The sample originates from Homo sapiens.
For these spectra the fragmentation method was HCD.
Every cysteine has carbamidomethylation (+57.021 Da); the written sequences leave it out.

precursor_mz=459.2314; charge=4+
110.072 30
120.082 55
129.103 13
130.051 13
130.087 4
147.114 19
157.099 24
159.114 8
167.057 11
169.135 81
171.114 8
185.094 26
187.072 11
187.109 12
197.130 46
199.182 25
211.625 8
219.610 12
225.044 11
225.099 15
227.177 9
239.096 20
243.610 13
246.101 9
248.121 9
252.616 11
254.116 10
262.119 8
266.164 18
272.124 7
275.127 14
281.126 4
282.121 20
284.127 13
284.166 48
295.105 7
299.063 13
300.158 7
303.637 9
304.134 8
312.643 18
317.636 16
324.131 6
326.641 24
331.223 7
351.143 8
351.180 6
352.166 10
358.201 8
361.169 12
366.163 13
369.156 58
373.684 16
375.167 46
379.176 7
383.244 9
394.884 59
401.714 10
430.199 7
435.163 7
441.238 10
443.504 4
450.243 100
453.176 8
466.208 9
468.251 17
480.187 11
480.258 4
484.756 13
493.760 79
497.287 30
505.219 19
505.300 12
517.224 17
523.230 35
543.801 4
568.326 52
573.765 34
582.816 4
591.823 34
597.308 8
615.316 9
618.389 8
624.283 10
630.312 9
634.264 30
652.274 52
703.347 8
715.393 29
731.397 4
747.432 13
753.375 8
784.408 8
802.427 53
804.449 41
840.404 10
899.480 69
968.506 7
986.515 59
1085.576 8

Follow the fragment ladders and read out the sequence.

The precursor at m/z 459.2314 with charge 4+ has a neutral mass of 1832.896 Da.

From a start of water plus a proton (19.018), the y ions read from the C-terminal end:
y1 147.114: +128.096 = K
y3 383.244: +236.130 = possibly H + V (order not shown)
y4 497.287: +114.043 = N
y5 568.326: +71.039 = A
y6 715.393: +147.067 = F
y7 802.427: +87.034 = S
y8 899.480: +97.053 = P
y9 986.515: +87.035 = S
y10 1085.576: +99.061 = V
From the last y ion to the whole peptide (MH+): 748.33 = a gap of unknown composition

b ladder (N-terminus first), start = proton (1.007):
b ion 282.121: +281.114 = a gap of unknown composition
b ion 369.156: +87.035 = S
b ion 466.208: +97.052 = P
b ion 523.230: +57.022 = G
b ion 652.274: +129.044 = E

b 652.274 plus y 1085.576 differs from the neutral mass plus two protons by 97.06 = P

From these steps alone: (281.114 Da)SPGEPVSPSFAN(236.130 Da)K.

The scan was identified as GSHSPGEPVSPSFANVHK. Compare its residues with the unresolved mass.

Gap 281.114 -> GSH (281.112)
Gap 236.130 -> VH (236.127)
Calculated mass 1832.881 Da; observed 1832.896 Da.

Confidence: 99%
Peaks accounted for:
110.072 → imm(H)
120.082 → imm(F)
129.103 → y1-H2O+
130.087 → y1-NH3+
147.114 → y1+
157.099 → internal SP-CO
159.114 → internal VS-CO
169.135 → internal PV-CO
185.094 → internal SP
187.072 → internal GE
187.109 → internal VS
197.130 → internal PV
225.099 → internal SH
254.116 → internal SPS-H2O
262.119 → b6++
266.164 → y2-H2O+
272.124 → internal SPS
282.121 → b3+
284.127 → internal PGE
317.636 → b7-H2O++
326.641 → b7++
351.143 → b4-H2O+
351.180 → internal NVH
358.201 → y6++
366.163 → b8-H2O++
369.156 → b4+
375.167 → b8++
379.176 → internal HSPG
383.244 → y3+
394.884 → y11+++
401.714 → y7++
441.238 → y8-H2O++
450.243 → y8++
466.208 → b5+
468.251 → internal PVSPS
480.258 → y4-NH3+
484.756 → y9-H2O++
493.760 → y9++
497.287 → y4+
505.219 → b6-H2O+
523.230 → b6+
568.326 → y5+
582.816 → y11-H2O++
591.823 → y11++
615.316 → internal PVSPSF
624.283 → a7+
634.264 → b7-H2O+
652.274 → b7+
715.393 → y6+
802.427 → y7+
899.480 → y8+
968.506 → y9-H2O+
986.515 → y9+
1085.576 → y10+